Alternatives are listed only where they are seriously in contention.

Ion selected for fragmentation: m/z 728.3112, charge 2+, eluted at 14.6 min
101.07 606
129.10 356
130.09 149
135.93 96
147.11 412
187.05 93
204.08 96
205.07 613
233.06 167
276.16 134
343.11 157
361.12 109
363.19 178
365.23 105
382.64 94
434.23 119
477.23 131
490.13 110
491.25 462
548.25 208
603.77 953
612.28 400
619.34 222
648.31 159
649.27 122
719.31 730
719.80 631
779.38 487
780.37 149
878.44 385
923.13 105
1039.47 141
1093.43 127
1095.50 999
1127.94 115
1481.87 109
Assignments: {"147.11": "y1 +K", "276.16": "y2 +E", "363.19": "y3 +S", "434.23": "y4 +A", "491.25": "y5 +G", "619.34": "y6 +K", "779.38": "y7 +C[Carbamidomethyl]", "878.44": "y8 +V", "1095.50": "y10 +GC[Carbamidomethyl]", "548.25": "y10 2+", "361.12": "b3 +C[Carbamidomethyl]AQ[Deamidated]", "1093.43": "b10", "129.10": "y1-H2O", "130.09": "y1-NH3", "603.77": "y11-H2O 2+", "343.11": "b3-H2O", "204.08": "a2", "719.31": "precursor-H2O 2+", "719.80": "precursor-NH3 2+"}
Shortlist:
1) C[Carbamidomethyl]AQ[Deamidated]GC[Carbamidomethyl]VC[Carbamidomethyl]KGASEK: very strong, 99%
Theoretical neutral mass: 1454.5952 Da
Cleavages seen: 9 of 12
Precursor neutral mass: 1454.608 Da
Order not fixed by the main ion series: C1-Q3, G4-C5

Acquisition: Sampled organism(s): Homo sapiens. Sample conditions: method: Q Exactive, LC-MS/MS. Protein digestion was performed with trypsin. Method used for fragmentation: HCD.